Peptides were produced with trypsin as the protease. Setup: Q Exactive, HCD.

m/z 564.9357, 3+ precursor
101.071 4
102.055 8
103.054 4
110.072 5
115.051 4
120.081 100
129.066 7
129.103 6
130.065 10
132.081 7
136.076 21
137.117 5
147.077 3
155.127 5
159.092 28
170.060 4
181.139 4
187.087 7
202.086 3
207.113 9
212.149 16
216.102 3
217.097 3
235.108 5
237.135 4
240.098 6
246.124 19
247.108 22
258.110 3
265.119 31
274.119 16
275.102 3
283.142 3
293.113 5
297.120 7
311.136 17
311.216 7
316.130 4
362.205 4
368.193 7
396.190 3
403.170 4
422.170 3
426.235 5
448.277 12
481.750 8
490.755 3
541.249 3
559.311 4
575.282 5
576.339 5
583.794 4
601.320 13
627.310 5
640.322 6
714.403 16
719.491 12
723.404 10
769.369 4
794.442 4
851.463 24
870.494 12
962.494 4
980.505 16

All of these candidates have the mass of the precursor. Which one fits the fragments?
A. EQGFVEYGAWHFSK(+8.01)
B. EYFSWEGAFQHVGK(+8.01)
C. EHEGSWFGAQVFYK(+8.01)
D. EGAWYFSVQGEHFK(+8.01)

B, peptide EYFSWEGAFQHVGK(+8.01). Ion types: b and y; matched: 2 for A, 15 for B, 1 for C and 2 for D.

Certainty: very high, 99%
Identified fragments: 101.071 Imm-Q, 102.055 a1, 110.072 Imm-H, 120.081 Imm-F, 129.066 internal GA, 136.076 Imm-Y, 137.117 y1-H2O, 155.127 y1, 159.092 Imm-W, 207.113 internal FS-CO, 212.149 y2, 217.097 internal FS-H2O, 235.108 internal FS, 237.135 internal HV, 240.098 internal EGA-H2O, 246.124 internal SW-CO, 258.110 internal EGA, 265.119 a2, 274.119 internal SW, 275.102 b2-H2O, 293.113 b2, 311.216 y3, 316.130 internal WE, 362.205 y6²⁺, 422.170 b3-H2O, 426.235 y8²⁺, 448.277 y4, 481.750 y9-H2O²⁺, 490.755 y9²⁺, 559.311 y5-NH3, 575.282 y10-NH3²⁺, 576.339 y5, 583.794 y10²⁺, 627.310 y11²⁺, 723.404 y6, 794.442 y7, 851.463 y8, 962.494 y9-H2O, 980.505 y9